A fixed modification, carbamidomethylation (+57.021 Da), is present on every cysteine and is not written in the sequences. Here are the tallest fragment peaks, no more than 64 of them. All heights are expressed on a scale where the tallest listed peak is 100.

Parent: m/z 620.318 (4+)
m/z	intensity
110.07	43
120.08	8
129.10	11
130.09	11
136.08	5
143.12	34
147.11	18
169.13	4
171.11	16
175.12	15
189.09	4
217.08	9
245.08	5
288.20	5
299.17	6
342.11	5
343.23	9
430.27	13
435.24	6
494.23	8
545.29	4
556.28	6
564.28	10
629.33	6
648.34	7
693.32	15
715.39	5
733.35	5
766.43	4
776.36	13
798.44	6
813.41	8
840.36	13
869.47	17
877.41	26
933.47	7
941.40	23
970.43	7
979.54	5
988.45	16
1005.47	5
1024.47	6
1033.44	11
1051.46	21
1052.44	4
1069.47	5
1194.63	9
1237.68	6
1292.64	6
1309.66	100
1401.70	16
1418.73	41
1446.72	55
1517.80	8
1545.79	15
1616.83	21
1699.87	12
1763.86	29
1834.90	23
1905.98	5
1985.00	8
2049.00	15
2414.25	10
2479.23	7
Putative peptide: RRPLNEVNTNDHVAM(+15.99)AVDSPVK 0.99
Modified residues: oxidation on M15; Molecular formula: C103H172N34O35S; Calculated mass: 2477.2445 Da; Explained intensity: 63%; Bonds covered: 14 of 21; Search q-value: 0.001; Measured neutral mass: 2477.243 Da; Order not shown by the fragments: R1-L4, N5-E6, V7-N8, T9-N10, P20-V21
Explained peaks: 110.07 (immonium H); 129.10 (y1-H2O+); 130.09 (y1-NH3+); 143.12 (internal VA-CO); 147.11 (y1+); 171.11 (internal VA); 175.12 (b4+++); 343.23 (y3+); 430.27 (y4+); 545.29 (y5+); 766.43 (b6+); 798.44 (y8-CH4SO+); 869.47 (y9-CH4SO+); 933.47 (y9+); 979.54 (b8+); 1194.63 (b10+); 1292.64 (b11-NH3+); 1309.66 (b11+); 1418.73 (a12+); 1446.72 (b12+); 1517.80 (a13+); 1545.79 (b13+); 1616.83 (b14+); 1699.87 (b15-CH4SO+); 1763.86 (b15+); 1834.90 (b16+); 1985.00 (b18-CH4SO+); 2049.00 (b18+)

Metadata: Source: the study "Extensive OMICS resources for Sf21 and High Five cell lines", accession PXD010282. Species listed for the study: Spodoptera frugiperda and Trichoplusia ni. Sample conditions: strain: Sf21; material: cells; extract: tryptic peptides, high pH reversed-phase prefractionated; method: MaxQuant Andromeda peak list, HCD FTMS. Protease for the digest: trypsin. Peaks come from MaxQuant's processed lists, in which most multiply charged fragments are given as 1+.